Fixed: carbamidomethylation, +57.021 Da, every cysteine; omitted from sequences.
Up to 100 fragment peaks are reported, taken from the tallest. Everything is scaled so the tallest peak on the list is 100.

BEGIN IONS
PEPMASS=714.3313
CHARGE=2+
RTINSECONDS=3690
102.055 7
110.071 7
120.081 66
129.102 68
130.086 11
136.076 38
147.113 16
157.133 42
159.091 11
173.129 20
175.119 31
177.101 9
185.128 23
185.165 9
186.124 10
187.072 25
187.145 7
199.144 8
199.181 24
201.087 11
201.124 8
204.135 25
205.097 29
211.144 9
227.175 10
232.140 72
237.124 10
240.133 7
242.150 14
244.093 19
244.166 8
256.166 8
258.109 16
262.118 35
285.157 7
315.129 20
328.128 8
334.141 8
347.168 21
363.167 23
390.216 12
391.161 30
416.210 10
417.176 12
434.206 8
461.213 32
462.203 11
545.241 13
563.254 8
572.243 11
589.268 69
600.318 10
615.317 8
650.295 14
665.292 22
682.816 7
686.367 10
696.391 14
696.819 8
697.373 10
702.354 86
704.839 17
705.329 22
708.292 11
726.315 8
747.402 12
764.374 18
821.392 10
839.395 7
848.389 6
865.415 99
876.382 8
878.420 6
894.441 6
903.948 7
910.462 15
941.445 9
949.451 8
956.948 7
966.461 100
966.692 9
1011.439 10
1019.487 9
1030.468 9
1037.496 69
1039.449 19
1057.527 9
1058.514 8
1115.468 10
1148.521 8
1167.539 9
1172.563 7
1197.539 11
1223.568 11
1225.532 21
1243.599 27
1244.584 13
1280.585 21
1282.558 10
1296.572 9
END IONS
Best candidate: FGGEATYIQDNGR
Certainty: 0.90
Also possible: FGGEATYIQNDGR, probability 0.05
These differ by one swap of neighbours.
Modified residues: none; Formula: C61H90N18O22; Theoretical neutral mass: 1426.6477 Da; Matched intensity: 57%; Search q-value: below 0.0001; Residues the ladder does not order: D10-N11
Ion assignments under the best match: [(175.12, "y1"), (232.14, "y2"), (461.21, "y4"), (589.27, "y5"), (702.35, "y6"), (865.42, "y7"), (966.46, "y8"), (1037.50, "y9"), (1223.57, "y11"), (1280.59, "y12"), (205.10, "b2"), (262.12, "b3"), (391.16, "b4"), (462.20, "b5"), (563.25, "b6"), (726.32, "b7"), (839.40, "b8"), (572.24, "y5-NH3"), (848.39, "y7-NH3"), (1019.49, "y9-H2O"), (1148.52, "y10-H2O"), (545.24, "b6-H2O"), (708.29, "b7-H2O"), (821.39, "b8-H2O"), (949.45, "b9-H2O"), (177.10, "a2"), (363.17, "a4"), (434.21, "a5"), (705.33, "precursor-H2O^2"), (187.07, "GE internal"), (201.09, "EA internal"), (242.15, "IQ internal"), (244.09, "QD internal"), (258.11, "GEA internal"), (315.13, "GGEA internal"), (102.06, "imm E"), (120.08, "imm F"), (136.08, "imm Y")]

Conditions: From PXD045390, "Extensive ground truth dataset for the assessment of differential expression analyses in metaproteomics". Proteins were cut into peptides with trypsin. Which instrument and fragmentation? Orbitrap Exploris 480 and HCD.